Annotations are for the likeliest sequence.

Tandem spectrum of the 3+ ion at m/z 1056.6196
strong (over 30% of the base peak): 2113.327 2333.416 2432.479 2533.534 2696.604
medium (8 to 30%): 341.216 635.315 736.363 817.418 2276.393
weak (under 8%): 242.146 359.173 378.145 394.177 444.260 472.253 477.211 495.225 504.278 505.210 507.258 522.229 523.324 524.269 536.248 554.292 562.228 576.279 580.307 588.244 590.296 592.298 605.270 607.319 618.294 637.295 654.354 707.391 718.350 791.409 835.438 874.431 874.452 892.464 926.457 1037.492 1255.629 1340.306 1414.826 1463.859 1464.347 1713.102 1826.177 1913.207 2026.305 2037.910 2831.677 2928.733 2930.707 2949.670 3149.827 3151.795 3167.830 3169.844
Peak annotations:
- y15, 1713.102
- y16, 1826.177
- y17, 1913.207
- y18, 2026.305
- y19, 2113.327
- y20, 2276.393
- y21, 2333.416
- y22, 2432.479
- y23, 2533.534
- y24, 2696.604
- y26++, 1463.859
- b2, 242.146
- b3, 341.216
- b4, 472.253
- b5, 635.315
- b6, 736.363
- b7, 835.438
- b8, 892.464
- b11, 1255.629
- y24-NH3++, 1340.306
- b5-NH3, 618.294
- b6-H2O, 718.350
- b7-H2O, 817.418
- b8-H2O, 874.452
- b9-H2O, 1037.492
- a4, 444.260
- a5, 607.319
- parent, 3167.830
- internal QVM, 359.173
- internal VMY, 394.177
- internal VMYT, 495.225
Top candidate: LQVMYTVGYSLSLATLLLALLILSLFRR
Probability correct: 0.90
Chemical formula: C150H251N35O37S
Calculated monoisotopic mass: 3166.8556 Da
Intensity explained: 83%
Backbone bonds with an ion: 12 of 27
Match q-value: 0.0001
Organism: Homo sapiens
Stretches of unproven order: L1-Q2, A14-R28

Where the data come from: Species sampled: Homo sapiens. Experimental condition: strain: FreeStyle 293-F; material: cells; treatment: vehicle (DMSO); time: 10 min. The sample was digested using trypsin.